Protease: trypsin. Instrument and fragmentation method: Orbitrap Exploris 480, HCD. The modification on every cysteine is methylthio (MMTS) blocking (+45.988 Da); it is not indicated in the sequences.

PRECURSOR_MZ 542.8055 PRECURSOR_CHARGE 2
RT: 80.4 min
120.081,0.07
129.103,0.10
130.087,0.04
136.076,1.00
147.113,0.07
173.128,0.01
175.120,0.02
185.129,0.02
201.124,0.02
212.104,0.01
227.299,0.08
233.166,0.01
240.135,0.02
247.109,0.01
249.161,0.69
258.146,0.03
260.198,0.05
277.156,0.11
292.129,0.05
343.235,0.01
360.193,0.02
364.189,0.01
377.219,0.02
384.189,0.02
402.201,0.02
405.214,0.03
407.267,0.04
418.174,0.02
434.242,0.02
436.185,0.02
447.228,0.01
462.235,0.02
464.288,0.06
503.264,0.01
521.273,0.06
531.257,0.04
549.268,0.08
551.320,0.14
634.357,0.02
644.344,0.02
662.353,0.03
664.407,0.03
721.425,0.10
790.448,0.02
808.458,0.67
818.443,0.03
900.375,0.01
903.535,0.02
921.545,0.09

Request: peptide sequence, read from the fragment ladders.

Precursor neutral mass is 1083.596 Da (m/z 542.8055, charge state 2+).

In the y series, reading runs from the C-terminus and begins at water plus a proton (19.018):
y1 147.113: +128.095 = K
y2 260.198: +113.085 = L/I
y3 407.267: +147.069 = F
y4 464.288: +57.021 = G
y5 551.320: +87.032 = S
y6 664.407: +113.087 = L/I
y7 721.425: +57.018 = G
y8 808.458: +87.033 = S
y9 921.545: +113.087 = L/I
End of the y ladder to MH+: 163.06 = Y

b ions, from the N-terminus, starting at a proton (1.007):
b2 277.156: +276.149 = a mass that would fit L/I + Y
b3 364.189: +87.033 = S

YLSGISGFIK is the matched peptide, and its calculated mass is 1083.596 Da. Telling L from I takes more than these masses.

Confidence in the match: confident, 99%
Peak assignments: 120.081 immonium F; 129.103 y1-H2O+; 130.087 y1-NH3+; 136.076 immonium Y; 147.113 y1+; 173.128 internal LS-CO; 201.124 internal LS; 240.135 internal LSG-H2O; 249.161 a2+; 258.146 internal LSG; 260.198 y2+; 277.156 b2+; 292.129 internal SGF; 364.189 b3+; 405.214 internal ISGF; 407.267 y3+; 464.288 y4+; 551.320 y5+; 664.407 y6+; 721.425 y7+; 790.448 y8-H2O+; 808.458 y8+; 903.535 y9-H2O+; 921.545 y9+